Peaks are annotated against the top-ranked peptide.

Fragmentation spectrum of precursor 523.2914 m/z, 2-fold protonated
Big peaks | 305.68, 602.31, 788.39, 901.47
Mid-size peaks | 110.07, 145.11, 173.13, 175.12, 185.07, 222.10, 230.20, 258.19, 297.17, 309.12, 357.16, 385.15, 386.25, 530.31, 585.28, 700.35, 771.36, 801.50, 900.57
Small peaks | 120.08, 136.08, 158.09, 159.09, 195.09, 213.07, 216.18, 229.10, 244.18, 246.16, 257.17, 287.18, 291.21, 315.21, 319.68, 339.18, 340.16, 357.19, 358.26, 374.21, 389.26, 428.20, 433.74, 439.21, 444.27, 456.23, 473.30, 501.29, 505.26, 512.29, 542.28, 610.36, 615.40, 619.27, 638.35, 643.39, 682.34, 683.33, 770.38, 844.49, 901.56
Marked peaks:
ion	m/z
y1 +R	175.12
y2 +A	246.16
y3 +Q	374.21
y4 +M	505.26
y5 +P	602.31
y6 +W	788.39
b1 +[iTRAQ4plex]-L	258.19
b2 +W	444.27
y1-NH3	158.09
y3-NH3	357.19
y5-NH3	585.28
y6-NH3	771.36
a1	230.20
int(PMQ)	357.16
int(PMQA)	428.20
immonium W	159.09
intact tag	145.11
Best hit: [iTRAQ4plex]-LWPMQAR
How sure: 99%
Mods: an iTRAQ 4-plex tag on the N-terminus
Molecular formula: C45[13C]3H76N13[15N]O10S
Calculated monoisotopic mass: 1044.5661 Da
Mass error: +2.1 ppm
Intensity explained: 43%
Protein match: Ubiquitin carboxyl-terminal hydrolase 7 (Usp7, Q6A4J8)

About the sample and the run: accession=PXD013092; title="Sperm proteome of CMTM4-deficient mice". This sample is of Mus musculus origin. Sample conditions: material: sperm; itraq mix: Cmtm4 knockout and wild type. Digestion protease: trypsin. Instrument: Q Exactive.